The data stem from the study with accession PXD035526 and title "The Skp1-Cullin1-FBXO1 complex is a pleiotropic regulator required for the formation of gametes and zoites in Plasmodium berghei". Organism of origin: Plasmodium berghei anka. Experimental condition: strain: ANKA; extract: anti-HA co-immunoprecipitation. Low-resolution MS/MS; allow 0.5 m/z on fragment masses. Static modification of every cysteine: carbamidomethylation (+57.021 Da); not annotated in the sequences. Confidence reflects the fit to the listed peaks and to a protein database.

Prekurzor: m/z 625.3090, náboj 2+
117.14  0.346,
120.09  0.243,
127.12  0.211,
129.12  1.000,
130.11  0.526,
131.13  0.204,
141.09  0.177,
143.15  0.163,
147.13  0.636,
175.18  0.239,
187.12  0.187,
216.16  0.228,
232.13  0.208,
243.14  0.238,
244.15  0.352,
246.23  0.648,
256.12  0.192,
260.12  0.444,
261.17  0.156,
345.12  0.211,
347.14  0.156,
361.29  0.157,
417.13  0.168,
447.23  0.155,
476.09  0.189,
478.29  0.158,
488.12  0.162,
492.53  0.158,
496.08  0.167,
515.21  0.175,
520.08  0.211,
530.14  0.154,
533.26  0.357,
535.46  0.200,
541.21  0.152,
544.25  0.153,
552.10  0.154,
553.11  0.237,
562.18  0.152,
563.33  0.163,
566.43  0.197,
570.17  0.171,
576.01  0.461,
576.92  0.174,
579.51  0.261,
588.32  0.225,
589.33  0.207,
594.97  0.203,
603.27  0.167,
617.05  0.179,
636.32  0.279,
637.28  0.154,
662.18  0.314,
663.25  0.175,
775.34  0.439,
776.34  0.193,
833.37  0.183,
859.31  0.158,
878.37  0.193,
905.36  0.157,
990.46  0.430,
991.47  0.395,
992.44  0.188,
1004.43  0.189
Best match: VCSKIEGDDVK - very strong
Precursor error: +1.2 ppm | Backbone bonds with an ion: 10 of 10 | Order not shown by the fragments: none
Peak annotations: y1-H2O (129.12), y2 (246.23), y1 (147.13), y10++ (576.01), b2 (260.12), y7 (775.34), y9 (990.46), y5 (533.26), y6 (662.18), b5 (588.32), a2 (232.13), y7 isotope (776.34), b9 (1004.43), y4 (476.09), y6 isotope (663.25), y5-H2O (515.21), y3 (361.29), b3 (347.14), a4 (447.23)